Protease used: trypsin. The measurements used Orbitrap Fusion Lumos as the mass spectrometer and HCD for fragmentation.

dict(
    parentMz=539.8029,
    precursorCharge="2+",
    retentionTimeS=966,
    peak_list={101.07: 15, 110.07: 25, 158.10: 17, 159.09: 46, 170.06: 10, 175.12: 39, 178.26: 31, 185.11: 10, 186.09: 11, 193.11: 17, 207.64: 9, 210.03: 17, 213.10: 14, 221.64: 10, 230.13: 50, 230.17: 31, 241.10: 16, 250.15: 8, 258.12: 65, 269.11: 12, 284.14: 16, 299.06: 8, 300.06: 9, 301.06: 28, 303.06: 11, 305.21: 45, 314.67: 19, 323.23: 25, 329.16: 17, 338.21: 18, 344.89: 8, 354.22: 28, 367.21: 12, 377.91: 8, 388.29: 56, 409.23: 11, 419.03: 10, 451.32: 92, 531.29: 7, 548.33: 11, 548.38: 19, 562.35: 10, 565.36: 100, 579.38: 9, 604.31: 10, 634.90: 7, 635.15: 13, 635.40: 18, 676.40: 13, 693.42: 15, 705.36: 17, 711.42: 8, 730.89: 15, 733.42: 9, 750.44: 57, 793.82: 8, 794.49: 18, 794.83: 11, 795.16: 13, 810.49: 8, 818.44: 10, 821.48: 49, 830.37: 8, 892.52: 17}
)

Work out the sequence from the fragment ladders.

A neutral mass of 1077.591 Da follows from the precursor at m/z 539.8029 with charge 2+.

y ions: C-terminus first, starting mass water plus a proton (19.018):
y1 451.32: +432.30 = K(+304.21)
y2 565.36: +114.04 = N
y3 693.42: +128.06 = Q
y4 750.44: +57.02 = G
y5 821.48: +71.04 = A
y6 892.52: +71.04 = A
Beyond the last y ion, up to the whole peptide (MH+): 186.08 = W

Reading from the N-terminal end, the b series starts at a proton (1.007):
b2 258.12: +257.11 = possibly A + W, or E + Q (order not shown)
b3 329.16: +71.04 = A

So the match is WAAGQNK(tmtpro), and its mass works out to 1077.589 Da.

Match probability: 99%
Assigned peaks: immonium Q 101.07, immonium W 159.09, int(GQ) 186.09, a2 230.13, b2 258.12, intact tag 305.21, b3 329.16, y4-NH3^2 367.21, y1 451.32, precursor-NH3^2 531.29, y2-NH3 548.33, y2 565.36, y3-NH3 676.40, y3 693.42, y4-NH3 733.42, y4 750.44, y5 821.48, y6 892.52